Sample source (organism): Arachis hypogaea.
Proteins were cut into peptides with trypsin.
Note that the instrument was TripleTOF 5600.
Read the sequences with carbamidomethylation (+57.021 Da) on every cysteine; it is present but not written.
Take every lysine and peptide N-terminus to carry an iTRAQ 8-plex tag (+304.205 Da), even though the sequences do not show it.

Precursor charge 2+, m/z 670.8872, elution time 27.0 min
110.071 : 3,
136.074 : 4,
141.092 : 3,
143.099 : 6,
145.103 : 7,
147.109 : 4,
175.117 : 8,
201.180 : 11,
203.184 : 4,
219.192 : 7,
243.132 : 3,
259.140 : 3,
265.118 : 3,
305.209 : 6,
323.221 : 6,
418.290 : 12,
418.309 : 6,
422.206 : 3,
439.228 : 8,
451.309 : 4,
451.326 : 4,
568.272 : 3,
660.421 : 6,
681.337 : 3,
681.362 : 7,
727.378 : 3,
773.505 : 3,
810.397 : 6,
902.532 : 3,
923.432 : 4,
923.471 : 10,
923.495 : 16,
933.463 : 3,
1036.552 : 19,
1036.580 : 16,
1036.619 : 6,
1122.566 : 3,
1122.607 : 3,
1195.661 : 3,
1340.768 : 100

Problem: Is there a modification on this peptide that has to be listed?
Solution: No, none to report.

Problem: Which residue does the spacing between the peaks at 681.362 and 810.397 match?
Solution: Subtraction gives 129.035, which matches the residue mass of glutamate (E) (129.043).

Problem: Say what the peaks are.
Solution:
mz,ion
175.117,y1+ +R
439.228,y3+ +YT
568.272,y4+ +E
681.362,y5+ +I
810.397,y6+ +E
923.495,y7+ +L
418.290,b1+ +I
660.421,b3+ +LE
773.505,b4+ +I
902.532,b5+ +E
259.140,y2-NH3+
422.206,y3-NH3+
1340.768,parent+
136.074,Y immonium

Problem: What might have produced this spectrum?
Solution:
- ILEIEYTR (prob. 0.99)